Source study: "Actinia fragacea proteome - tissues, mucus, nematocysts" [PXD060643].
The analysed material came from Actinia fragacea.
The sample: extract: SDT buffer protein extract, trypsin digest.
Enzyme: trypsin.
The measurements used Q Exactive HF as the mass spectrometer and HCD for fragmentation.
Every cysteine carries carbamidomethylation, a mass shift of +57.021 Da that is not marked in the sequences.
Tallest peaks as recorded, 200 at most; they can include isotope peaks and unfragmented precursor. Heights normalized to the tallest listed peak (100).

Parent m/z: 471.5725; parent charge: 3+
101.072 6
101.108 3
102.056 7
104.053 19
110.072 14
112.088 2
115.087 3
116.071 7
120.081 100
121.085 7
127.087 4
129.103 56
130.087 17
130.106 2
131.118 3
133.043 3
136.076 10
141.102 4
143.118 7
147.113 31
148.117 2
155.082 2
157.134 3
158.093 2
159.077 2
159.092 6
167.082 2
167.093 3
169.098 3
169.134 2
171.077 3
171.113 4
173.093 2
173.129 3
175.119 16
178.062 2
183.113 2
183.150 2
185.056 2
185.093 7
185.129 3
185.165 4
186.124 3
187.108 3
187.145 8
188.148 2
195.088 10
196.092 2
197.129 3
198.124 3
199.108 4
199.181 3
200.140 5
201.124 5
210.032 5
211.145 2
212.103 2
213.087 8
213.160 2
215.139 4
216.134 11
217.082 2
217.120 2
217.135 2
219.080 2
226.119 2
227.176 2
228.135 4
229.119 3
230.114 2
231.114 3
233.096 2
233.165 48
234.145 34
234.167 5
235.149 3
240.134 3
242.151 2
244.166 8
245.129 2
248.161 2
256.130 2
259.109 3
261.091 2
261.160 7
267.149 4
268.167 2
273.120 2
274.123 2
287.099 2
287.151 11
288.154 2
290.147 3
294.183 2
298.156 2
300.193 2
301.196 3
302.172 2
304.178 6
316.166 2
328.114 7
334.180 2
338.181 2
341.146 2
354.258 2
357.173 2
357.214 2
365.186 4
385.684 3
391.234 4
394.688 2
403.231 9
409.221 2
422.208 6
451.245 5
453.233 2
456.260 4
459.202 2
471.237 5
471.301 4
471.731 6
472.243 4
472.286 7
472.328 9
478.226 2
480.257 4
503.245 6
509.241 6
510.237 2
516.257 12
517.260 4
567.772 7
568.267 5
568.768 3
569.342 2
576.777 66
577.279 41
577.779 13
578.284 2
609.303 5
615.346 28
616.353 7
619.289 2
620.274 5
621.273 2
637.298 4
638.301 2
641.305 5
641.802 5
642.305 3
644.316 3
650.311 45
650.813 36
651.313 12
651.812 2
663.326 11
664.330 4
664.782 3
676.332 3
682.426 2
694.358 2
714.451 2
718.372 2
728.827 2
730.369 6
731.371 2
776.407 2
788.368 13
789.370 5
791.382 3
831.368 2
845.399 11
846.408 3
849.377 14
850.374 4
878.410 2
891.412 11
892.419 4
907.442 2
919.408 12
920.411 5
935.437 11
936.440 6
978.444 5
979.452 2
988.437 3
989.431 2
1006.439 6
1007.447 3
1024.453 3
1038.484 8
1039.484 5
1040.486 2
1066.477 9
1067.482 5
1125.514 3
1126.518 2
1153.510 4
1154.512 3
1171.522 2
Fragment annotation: 147.11 y1 +K, 234.15 y2 +S, 365.19 y3 +M, 422.21 y4 +G, 509.24 y5 +S, 637.30 y6 +Q, 849.38 y8 +PD, 503.25 y9^2 +R, 576.78 y10^2 +F, 650.31 y11^2 +F, 261.16 b2 +LF, 776.41 b6, 129.10 y1-H2O, 130.09 y1-NH3, 216.13 y2-H2O, 217.12 y2-NH3, 619.29 y6-H2O, 620.27 y6-NH3, 831.37 y8-H2O, 567.77 y10-H2O^2, 641.31 y11-H2O^2, 641.80 y11-NH3^2, 516.26 b9-NH3^2, 233.17 a2, 185.09 int PD-CO, 213.09 int PD, 219.08 int MS, 273.12 int QSG, 304.18 int FR, 341.15 int PDQ, 451.25 int FFR, 101.07 imm Q, 101.11 imm K, 104.05 imm M, 112.09 imm R-NH3, 120.08 imm F, 121.09 imm F iso1, 130.11 y1-H2O iso1, 148.12 y1 iso1, 217.14 y2-H2O iso1, 234.17 a2 iso1, 235.15 y2 iso1, 577.28 y10^2 iso1, 577.78 y10^2 iso2, 578.28 y10^2 iso3, 621.27 y6-NH3 iso1, 638.30 y6 iso1, 642.31 y11-NH3^2 iso1, 650.81 y11^2 iso1, 651.31 y11^2 iso2, 651.81 y11^2 iso3, 850.37 y8 iso1
Possible identities:
#1 LFFRPDQSGMSK: 99%
Elemental formula: C63H97N17O18S; Monoisotopic mass: 1411.6918 Da; Intensity explained: 53%; Bonds covered: 10 of 11; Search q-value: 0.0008; Precursor neutral mass: 1411.696 Da